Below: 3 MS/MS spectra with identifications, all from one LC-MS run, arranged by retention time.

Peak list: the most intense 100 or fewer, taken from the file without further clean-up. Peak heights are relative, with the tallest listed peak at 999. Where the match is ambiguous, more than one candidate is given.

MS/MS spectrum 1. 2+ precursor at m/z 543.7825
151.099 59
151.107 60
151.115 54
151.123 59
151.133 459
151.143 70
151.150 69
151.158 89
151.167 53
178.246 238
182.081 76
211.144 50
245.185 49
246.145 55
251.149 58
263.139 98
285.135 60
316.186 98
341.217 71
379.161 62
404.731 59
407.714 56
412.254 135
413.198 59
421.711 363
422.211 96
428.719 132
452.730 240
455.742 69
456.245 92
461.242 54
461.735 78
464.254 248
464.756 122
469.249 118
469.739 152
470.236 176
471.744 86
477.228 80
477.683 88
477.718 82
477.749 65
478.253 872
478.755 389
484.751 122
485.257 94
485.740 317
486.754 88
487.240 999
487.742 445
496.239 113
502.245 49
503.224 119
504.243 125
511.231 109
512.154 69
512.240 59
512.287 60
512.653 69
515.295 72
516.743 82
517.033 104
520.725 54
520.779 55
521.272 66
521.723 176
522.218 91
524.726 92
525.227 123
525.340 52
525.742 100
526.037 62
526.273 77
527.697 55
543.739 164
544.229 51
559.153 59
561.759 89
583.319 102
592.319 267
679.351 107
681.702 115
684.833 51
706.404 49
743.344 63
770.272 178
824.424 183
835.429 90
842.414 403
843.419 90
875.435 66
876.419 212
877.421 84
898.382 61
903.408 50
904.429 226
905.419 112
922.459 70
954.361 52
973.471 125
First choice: IPTRDPSGPF
Estimated confidence: 99%
Other candidates: none close
Calculated mass: 1085.5506 Da
Measured neutral mass: 1085.550 Da
Order not fixed by the main ion series: T3-D5, P6-G8
Ions assigned: 211.144 (b(2)); 263.139 (y(2)); 452.730 (b(9)-NH3++); 461.242 (b(9)++); 487.240 (y(9)++); 487.742 (y(9)++ isotope); 504.243 (y(5)); 583.319 (b(5)); 824.424 (b(8)); 876.419 (y(8)); 877.421 (y(8) isotope); 973.471 (y(9))

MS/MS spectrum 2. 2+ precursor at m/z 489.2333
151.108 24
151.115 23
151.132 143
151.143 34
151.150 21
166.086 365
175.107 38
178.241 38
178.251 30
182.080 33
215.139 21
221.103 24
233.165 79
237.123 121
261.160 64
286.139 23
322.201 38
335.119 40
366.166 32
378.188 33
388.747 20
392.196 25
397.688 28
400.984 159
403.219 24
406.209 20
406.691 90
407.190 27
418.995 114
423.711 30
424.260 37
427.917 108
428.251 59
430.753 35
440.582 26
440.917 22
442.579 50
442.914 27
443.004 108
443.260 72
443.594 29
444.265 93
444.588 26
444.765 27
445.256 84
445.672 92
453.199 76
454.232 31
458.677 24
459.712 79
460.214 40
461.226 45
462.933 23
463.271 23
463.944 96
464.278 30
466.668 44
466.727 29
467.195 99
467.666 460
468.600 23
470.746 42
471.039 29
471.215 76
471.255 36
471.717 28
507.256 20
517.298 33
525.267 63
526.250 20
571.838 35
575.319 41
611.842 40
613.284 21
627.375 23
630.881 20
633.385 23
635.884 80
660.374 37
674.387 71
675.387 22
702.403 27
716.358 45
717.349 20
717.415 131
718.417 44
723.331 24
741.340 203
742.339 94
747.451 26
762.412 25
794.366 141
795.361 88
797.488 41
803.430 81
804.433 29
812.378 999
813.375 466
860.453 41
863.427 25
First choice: EPLNASEAF
Estimated confidence: 99%
Other candidates: none close
Calculated mass: 976.4502 Da
Measured neutral mass: 976.452 Da
Order not fixed by the main ion series: E1-N4
Ions assigned: 166.086 (y(1)); 237.123 (y(2)); 366.166 (y(3)); 453.199 (y(4)); 454.232 (b(4)); 507.256 (b(5)-H2O); 525.267 (b(5)); 723.331 (b(7)-H2O); 741.340 (b(7)); 742.339 (b(7) isotope); 794.366 (b(8)-H2O); 812.378 (b(8)); 813.375 (b(8) isotope)
Probable co-eluting peptide: KLDAFVEGV/2 at m/z 489.27, with 175.107 (y(2)); 403.219 (y(4)); 428.251 (b(4)); 575.319 (b(5)); 674.387 (b(6)); 803.430 (b(7)); 860.453 (b(8))

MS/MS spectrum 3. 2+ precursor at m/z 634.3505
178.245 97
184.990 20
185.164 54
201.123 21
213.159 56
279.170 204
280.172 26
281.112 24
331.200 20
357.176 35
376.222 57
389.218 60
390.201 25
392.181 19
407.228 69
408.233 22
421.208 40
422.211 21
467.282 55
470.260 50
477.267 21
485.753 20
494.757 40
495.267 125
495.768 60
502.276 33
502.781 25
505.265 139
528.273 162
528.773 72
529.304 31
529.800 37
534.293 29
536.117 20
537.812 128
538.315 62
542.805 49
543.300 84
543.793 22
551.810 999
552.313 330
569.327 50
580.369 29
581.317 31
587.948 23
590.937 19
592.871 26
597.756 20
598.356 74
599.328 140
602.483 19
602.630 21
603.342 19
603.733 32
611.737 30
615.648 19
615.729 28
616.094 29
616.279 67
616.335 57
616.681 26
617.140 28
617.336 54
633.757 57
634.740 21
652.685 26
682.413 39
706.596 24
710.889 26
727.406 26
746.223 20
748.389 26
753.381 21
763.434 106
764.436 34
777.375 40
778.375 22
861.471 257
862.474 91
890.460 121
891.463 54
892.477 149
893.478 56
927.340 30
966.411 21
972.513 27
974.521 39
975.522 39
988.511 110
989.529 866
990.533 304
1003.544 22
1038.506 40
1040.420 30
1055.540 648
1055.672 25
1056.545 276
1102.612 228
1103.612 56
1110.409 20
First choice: VLYEKDIQLF
Estimated confidence: 99%
Other candidates: none close
Calculated mass: 1266.6860 Da
Measured neutral mass: 1266.686 Da
Order not fixed by the main ion series: V1-L2, K5-D6
Ions assigned: 185.164 (a(2)); 213.159 (b(2)); 279.170 (y(2)); 280.172 (y(2) isotope); 357.176 (internal-DIQ); 376.222 (b(3)); 389.218 (y(3)-H2O); 390.201 (y(3)-NH3); 407.228 (y(3)); 408.233 (y(3) isotope); 421.208 (internal-YEK); 422.211 (internal-YEK isotope); 470.260 (internal-DIQL); 477.267 (a(4)); 495.267 (b(8)++); 495.768 (b(8)++ isotope); 505.265 (b(4)); 528.273 (y(8)++); 528.773 (y(8)++ isotope); 534.293 (internal-LYEK); 542.805 (b(9)-H2O++); 543.300 (b(9)-NH3++); 551.810 (b(9)++); 552.313 (b(9)++ isotope); 616.335 (b(5)-NH3); 748.389 (b(6)); 763.434 (y(6)); 764.436 (y(6) isotope); 861.471 (b(7)); 862.474 (b(7) isotope); 892.477 (y(7)); 893.478 (y(7) isotope); 989.529 (b(8)); 990.533 (b(8) isotope); 1038.506 (y(8)-NH3); 1055.540 (y(8)); 1056.545 (y(8) isotope); 1102.612 (b(9)); 1103.612 (b(9) isotope)

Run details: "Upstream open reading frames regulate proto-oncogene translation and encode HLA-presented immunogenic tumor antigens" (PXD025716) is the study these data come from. The sample under study is from Homo sapiens. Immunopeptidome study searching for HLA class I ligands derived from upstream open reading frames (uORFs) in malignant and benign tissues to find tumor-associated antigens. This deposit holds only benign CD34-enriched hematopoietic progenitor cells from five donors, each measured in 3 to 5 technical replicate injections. Sample conditions: material: CD34-enriched hematopoietic progenitor cells from mobilized blood; clinical group: benign (no hematological malignancy); extract: HLA class I peptides (W6/32 immunoaffinity); method: nano-LC-MS/MS, Orbitrap Fusion Lumos, CID, positive. Data were acquired on peptides that had not been treated with a protease. Which fragmentation method? CID.